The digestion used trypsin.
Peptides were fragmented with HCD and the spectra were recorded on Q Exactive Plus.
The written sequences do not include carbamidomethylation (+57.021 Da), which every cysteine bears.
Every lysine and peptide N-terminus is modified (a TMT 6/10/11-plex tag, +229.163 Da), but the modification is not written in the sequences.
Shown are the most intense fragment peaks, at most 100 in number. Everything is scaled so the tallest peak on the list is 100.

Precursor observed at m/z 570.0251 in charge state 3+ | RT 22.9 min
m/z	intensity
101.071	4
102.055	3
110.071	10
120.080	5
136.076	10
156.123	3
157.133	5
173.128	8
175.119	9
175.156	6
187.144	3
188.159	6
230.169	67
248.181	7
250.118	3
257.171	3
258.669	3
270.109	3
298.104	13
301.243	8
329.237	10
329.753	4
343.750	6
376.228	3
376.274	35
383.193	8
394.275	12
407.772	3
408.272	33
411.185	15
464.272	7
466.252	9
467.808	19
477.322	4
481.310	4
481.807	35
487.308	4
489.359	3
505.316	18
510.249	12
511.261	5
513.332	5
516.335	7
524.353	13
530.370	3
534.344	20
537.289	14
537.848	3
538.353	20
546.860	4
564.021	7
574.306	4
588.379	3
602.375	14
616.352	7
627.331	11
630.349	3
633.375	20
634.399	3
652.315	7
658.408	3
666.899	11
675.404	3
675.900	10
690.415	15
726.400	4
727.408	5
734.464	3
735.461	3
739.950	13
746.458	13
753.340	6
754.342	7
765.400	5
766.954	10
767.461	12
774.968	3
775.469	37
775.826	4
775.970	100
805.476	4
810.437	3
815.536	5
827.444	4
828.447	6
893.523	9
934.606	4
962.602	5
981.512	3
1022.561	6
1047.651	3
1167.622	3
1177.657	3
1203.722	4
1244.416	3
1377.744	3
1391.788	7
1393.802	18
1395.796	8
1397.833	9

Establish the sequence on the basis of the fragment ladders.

Precursor neutral mass is 1707.053 Da (m/z 570.0251, charge state 3+).

y series (read from the C-terminus; start 19.018, water plus a proton):
y1 376.274: +357.256 = K(+229.16)
y2 505.316: +129.042 = E
y3 633.375: +128.059 = Q
y4 746.458: +113.083 = L/I
y5 893.523: +147.065 = F
y6 1022.561: +129.038 = E
End of the y ladder to MH+: 685.50 = perhaps K(+229.16) + V, after taking off the terminal +229.16 (order unknown)

b series read N-terminus first; origin at a proton (1.007):
b1 329.237: +328.230 = V with the terminal +229.16
b3 815.536: +486.299 = perhaps E + K(+229.16) (order unknown)
b4 962.602: +147.066 = F

Joining the ladders at b 329.237 and y 1022.561: 357.27 = K(+229.16)

Match: VKEFLQEK, calculated mass 1707.054 Da. Telling L from I takes more than these masses.

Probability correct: 99%
Interpreted peaks: whole tag = 230.169, b4++ = 481.807, y1 = 376.274, b3++ = 408.272, b5++ = 538.353, y3 = 633.375, y2 = 505.316, y7++ = 690.415, b6++ = 602.375, y4 = 746.458, b7++ = 666.899, b1 = 329.237, y5 = 893.523, a1 = 301.243, y3-NH3 = 616.352, parent-H2O+++ = 564.021, b2++ = 343.750, y6 = 1022.561, imm F = 120.080, b4 = 962.602, b3 = 815.536, imm Q = 101.071, y2-H2O = 487.308, a4 = 934.606, imm E = 102.055